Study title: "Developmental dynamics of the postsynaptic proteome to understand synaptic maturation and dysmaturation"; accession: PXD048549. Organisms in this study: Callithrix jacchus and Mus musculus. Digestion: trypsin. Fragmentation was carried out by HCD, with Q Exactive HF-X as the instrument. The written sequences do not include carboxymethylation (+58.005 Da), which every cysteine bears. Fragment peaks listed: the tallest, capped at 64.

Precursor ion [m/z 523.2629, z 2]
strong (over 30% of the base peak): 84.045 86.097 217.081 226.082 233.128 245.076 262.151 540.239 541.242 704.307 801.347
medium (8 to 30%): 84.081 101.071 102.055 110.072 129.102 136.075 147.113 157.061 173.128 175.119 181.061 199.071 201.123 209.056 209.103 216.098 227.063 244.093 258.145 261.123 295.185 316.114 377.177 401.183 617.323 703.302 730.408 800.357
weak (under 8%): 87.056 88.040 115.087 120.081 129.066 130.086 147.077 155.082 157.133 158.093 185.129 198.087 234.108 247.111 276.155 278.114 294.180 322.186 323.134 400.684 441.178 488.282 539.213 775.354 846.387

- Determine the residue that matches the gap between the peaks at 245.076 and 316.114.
  Gap 71.038: alanine (A), residue mass 71.037.

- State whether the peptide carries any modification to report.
  No, none to report.

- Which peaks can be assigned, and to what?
  84.045	imm. E-H2O
84.081	imm. K-NH3
86.097	imm. L/I
87.056	imm. N
88.040	a1
101.071	imm. Q
102.055	imm. E
129.102	y1-H2O
130.086	y1-NH3
147.113	y1
217.081	a2
227.063	b2-H2O
245.076	b2
316.114	b3
488.282	y4
617.323	y5
730.408	y6

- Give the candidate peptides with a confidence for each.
  DEALEQNVK, 99%
Likely co-fragmented peptide: ENPYYDSR [z=2] - y1 175.119, b2 244.093, y2 262.151, y3 377.177, y4 540.239, y5 703.302, y6 800.357